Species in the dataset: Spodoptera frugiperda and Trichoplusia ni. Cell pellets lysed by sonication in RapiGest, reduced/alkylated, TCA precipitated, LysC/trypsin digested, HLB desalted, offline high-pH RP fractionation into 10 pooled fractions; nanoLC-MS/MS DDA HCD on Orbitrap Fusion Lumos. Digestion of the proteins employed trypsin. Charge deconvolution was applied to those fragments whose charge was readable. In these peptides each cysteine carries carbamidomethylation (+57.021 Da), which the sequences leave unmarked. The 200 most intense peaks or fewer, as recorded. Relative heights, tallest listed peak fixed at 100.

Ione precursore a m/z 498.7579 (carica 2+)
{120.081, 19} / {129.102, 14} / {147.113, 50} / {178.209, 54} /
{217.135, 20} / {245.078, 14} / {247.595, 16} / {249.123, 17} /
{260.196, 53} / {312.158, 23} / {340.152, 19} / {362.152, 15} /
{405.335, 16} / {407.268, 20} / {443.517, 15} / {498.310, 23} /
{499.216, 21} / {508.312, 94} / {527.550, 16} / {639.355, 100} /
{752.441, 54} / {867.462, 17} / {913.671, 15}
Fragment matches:
639.36,y(5)
508.31,y(4)
752.44,y(6)
260.20,y(2)
147.11,y(1)
407.27,y(3)
340.15,b(3)-H2O
120.08,F immonium
249.12,int. TF
867.46,y(7)
245.08,b(2)
129.10,y(1)-H2O
Call: EDIMTFLK 99%
Precursor mass error: +1.5 ppm
Matched intensity: 67%
Cleavages seen: 7 of 7
Protein match: Uncharacterized protein LOC113504100 isoform X1 (LOC113504100, A0A7E5WPC8)
Taxon: Trichoplusia ni